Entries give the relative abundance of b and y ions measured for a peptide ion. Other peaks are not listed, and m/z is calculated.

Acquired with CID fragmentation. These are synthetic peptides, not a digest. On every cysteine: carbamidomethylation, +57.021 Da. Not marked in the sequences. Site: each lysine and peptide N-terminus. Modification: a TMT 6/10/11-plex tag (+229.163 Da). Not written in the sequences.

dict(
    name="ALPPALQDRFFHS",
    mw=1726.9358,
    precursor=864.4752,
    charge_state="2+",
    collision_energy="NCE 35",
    mz=[301.2073, 414.2914, 511.3441, 560.7803, 596.3560, 608.3969, 609.3067, 657.8331, 669.8902, 679.4340, 693.3467, 714.3751, 743.4244, 792.5181, 808.3737, 811.9539, 920.5767, 936.4323, 1035.6036, 1049.5164, 1120.5535, 1191.7047, 1217.6062, 1314.6589, 1338.7732, 1427.7430, 1485.8416],
    intensity=[260, 452, 27, 55, 41, 68, 55, 315, 14, 55, 260, 41, 68, 55, 96, 712, 41, 41, 164, 27, 27, 27, 110, 1000, 27, 178, 27],
    ann=["b1", "b2", "b3", "y9^2+", "b9^2+", "b4", "y10^2+", "y11^2+", "b10^2+", "b5", "y5", "y12^2+", "b11^2+", "b6", "y6", "b12^2+", "b7", "y7", "b8", "y8", "y9", "b9", "y10", "y11", "b10", "y12", "b11"]
)

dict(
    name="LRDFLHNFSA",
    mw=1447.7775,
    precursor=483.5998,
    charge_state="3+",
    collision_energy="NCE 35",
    mz=[177.0870, 307.6948, 324.1554, 418.2085, 438.1983, 506.3005, 563.3220, 614.3823, 636.8561, 680.3722],
    intensity=[103, 86, 34, 17, 155, 431, 621, 17, 1000, 121],
    ann=["y2", "b3^2+", "y3", "y7^2+", "y4", "b6^2+", "b7^2+", "b3", "b8^2+", "b9^2+"]
)

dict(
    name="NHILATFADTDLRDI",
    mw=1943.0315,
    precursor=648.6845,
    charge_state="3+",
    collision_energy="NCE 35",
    mz=[247.1288, 297.6817, 354.2237, 389.7423, 403.2299, 440.2661, 481.2720, 513.8004, 516.3140, 533.2642, 549.3189, 583.7880, 594.3561, 606.8323, 619.3066, 631.3409, 657.3562, 707.4402, 714.8697, 732.3887, 771.4117, 778.4773, 800.9201, 847.4156, 849.4623, 879.5250, 906.9757, 918.4527, 1065.5211, 1166.5688],
    intensity=[77, 154, 308, 461, 154, 461, 385, 308, 461, 385, 1000, 692, 461, 769, 308, 692, 154, 154, 385, 308, 154, 154, 154, 615, 385, 77, 231, 769, 231, 154],
    ann=["y2", "b3^2+", "b4^2+", "b5^2+", "y3", "b6^2+", "b2", "b7^2+", "y4", "y9^2+", "b8^2+", "y10^2+", "b3", "b9^2+", "y11^2+", "y5", "b10^2+", "b4", "b11^2+", "y6", "b12^2+", "b5", "y14^2+", "y7", "b13^2+", "b6", "b14^2+", "y8", "y9", "y10"]
)

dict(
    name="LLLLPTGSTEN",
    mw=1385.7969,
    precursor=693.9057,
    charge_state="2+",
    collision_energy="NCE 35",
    mz=[262.1034, 343.2543, 363.1510, 450.1831, 456.3383, 507.2045, 569.4224, 682.5065, 705.3050, 818.3890, 880.6069, 931.4731, 937.6284, 1024.6604, 1044.5571, 1125.7081, 1254.7506],
    intensity=[20, 50, 40, 20, 50, 50, 310, 1000, 880, 280, 100, 40, 60, 130, 50, 100, 50],
    ann=["y2", "b1", "y3", "y4", "b2", "y5", "b3", "b4", "y7", "y8", "b6", "y9", "b7", "b8", "y10", "b9", "b10"]
)

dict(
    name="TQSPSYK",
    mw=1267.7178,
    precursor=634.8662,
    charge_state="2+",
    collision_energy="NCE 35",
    mz=[331.2179, 362.2156, 376.2757, 459.2765, 539.3391, 546.3085, 643.3613, 723.4238, 730.3933, 810.4559, 893.4566, 938.5145],
    intensity=[250, 20, 340, 410, 160, 600, 10, 1000, 80, 580, 160, 250],
    ann=["b1", "y4^2+", "y1", "b2", "y2", "b3", "b4", "y4", "b5", "y5", "b6", "y6"]
)